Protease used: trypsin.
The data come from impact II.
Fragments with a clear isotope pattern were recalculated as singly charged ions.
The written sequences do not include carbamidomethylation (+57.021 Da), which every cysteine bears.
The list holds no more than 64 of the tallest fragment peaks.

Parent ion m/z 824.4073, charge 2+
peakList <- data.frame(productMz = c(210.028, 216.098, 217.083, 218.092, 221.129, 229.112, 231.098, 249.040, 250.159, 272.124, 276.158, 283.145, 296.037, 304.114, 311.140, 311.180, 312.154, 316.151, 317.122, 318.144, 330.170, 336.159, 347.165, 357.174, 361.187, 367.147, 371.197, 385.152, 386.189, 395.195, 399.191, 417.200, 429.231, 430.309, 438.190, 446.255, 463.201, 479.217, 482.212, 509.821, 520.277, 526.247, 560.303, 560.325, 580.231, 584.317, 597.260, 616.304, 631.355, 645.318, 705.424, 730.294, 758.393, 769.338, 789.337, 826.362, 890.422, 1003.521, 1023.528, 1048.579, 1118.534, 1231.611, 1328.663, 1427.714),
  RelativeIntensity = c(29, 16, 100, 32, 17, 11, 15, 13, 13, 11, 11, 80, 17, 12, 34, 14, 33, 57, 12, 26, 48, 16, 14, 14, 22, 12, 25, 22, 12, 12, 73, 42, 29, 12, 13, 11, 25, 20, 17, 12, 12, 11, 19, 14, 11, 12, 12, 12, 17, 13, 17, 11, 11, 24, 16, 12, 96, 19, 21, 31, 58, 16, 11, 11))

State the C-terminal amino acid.
That is lysine (K).

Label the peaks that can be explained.
217.08 -> b2, 276.16 -> y2, 312.15 -> b3-H2O, 316.15 -> int(SLD), 330.17 -> b3, 399.19 -> b4-H2O, 417.20 -> b4, 429.23 -> y4-NH3, 446.26 -> y4, 560.30 -> y5, 616.30 -> y12++, 645.32 -> b6, 758.39 -> b7, 890.42 -> y9, 1003.52 -> y10, 1118.53 -> y11, 1231.61 -> y12

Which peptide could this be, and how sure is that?
* SEISLDLGSDANGLEK - 0.99

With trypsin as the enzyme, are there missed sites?
Missed sites: 0.

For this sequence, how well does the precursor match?
From the calculated m/z, 824.4072, an error of +0.1 ppm follows.